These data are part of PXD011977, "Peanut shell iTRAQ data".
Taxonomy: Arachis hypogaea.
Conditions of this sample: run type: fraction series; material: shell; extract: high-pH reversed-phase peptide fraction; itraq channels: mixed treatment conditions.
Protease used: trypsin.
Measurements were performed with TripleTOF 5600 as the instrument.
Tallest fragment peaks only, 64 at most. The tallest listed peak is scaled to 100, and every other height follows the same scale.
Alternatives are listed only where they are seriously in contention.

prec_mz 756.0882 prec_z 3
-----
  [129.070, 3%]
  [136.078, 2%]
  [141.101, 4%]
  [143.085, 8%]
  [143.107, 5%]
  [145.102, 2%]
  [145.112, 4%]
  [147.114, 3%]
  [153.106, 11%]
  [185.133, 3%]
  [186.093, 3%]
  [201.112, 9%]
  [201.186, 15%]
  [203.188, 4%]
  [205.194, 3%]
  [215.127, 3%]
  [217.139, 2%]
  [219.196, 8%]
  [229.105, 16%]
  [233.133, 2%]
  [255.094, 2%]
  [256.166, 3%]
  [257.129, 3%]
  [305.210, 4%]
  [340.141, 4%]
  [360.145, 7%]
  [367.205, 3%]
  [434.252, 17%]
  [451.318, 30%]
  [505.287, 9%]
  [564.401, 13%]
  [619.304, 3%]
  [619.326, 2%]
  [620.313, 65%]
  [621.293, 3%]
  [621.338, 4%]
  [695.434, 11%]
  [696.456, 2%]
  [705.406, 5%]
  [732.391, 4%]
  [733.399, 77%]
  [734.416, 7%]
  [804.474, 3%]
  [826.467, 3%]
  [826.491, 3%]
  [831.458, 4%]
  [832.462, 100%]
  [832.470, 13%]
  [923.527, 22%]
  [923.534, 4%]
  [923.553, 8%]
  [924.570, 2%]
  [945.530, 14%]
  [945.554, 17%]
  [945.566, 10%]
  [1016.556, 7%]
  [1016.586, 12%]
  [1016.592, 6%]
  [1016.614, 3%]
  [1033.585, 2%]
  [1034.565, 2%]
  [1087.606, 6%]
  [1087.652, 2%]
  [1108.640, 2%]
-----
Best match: (itraq8)-EADIVIAAAGQPMMIK(itraq8) - high
Elemental formula: C86[13C]14H172N24[15N]2O28S2; Residues the ladder does not order: A8-Q11
Identified fragments:
451.318,y1
564.401,y2
695.434,y3
826.491,y4
923.534,y5
434.252,b1
505.287,b2
620.313,b3
733.399,b4
832.470,b5
945.554,b6
1016.592,b7
1034.565,y6-NH3
705.406,a4
804.474,a5
256.166,IAA internal
305.210,intact tag